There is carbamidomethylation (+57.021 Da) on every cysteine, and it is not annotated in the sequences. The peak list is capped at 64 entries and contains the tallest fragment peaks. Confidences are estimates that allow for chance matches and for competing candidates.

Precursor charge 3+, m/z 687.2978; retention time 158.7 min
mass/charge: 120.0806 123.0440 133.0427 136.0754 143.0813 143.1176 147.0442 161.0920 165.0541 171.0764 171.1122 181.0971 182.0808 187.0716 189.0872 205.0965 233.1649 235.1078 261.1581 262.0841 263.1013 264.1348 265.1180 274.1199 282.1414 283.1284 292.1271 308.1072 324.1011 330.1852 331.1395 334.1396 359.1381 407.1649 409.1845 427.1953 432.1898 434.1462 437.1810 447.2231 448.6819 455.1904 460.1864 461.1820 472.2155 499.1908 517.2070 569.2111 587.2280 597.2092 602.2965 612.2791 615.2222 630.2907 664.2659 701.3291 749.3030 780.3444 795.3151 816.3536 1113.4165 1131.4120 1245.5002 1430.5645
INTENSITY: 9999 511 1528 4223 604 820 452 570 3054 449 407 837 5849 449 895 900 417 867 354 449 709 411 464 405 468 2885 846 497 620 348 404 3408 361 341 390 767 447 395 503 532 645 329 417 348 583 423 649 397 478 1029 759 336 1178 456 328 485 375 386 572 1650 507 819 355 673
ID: FGSYCPTTCGIADFLSTY (confidence 0.90)
Modifications: only the fixed ones; Molecular formula: C92H130N20O30S2; Precursor error: +0.6 ppm; Matched intensity: 76%; Backbone bonds with an ion: 8 of 17; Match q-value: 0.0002; Protein match: Fibrinogen gamma chain (FGG, P02679); Protein positions: 41-58; Species: Homo sapiens; Neutral mass: 2058.872 Da
What each peak is: 120.08 (immonium F), 182.08 (y1), 136.08 (immonium Y), 334.14 (int(ADF)), 283.13 (y2), 133.04 (immonium C(cam)), 615.22 (b5), 597.21 (b5-H2O), 205.10 (b2), 189.09 (int(ST)), 235.11 (int(DF-CO)), 292.13 (b3), 143.12 (int(GI-CO)), 1131.41 (b10), 427.20 (a4), 263.10 (int(DF)), 1430.56 (b13), 517.21 (int(PTTCG)), 324.10 (int(YC)), 795.32 (b7-H2O), 161.09 (int(ST-CO)), 447.22 (int(IADF)), 1113.42 (b10-H2O), 437.18 (b4-H2O), 587.23 (a5), 265.12 (y2-H2O), 630.29 (int(PTTCGI)), 171.08 (int(ST-H2O)), 187.07 (int(AD)), 262.08 (int(TC)), 432.19 (int(TCGI)), 233.16 (int(FL-CO)), 460.19 (int(CPTT)), 264.13 (a3), 171.11 (int(GI)), 274.12 (b3-H2O), 331.14 (int(CGI)), 359.14 (int(CPT)), 261.16 (int(FL)), 455.19 (b4)

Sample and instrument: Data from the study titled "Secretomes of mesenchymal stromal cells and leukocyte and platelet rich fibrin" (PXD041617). Organism(s): Homo sapiens. Conditioned media (48 h supplement-free culture or L-PRF), 3 kDa ultrafiltration, BCA assay, 10 µg protein trypsin digested; 0.5 µg peptides on Ultimate 3000 nano-LC with Orbitrap Exploris 480, label-free quantitation. Protein digestion was performed with trypsin. Fragmentation technique: HCD.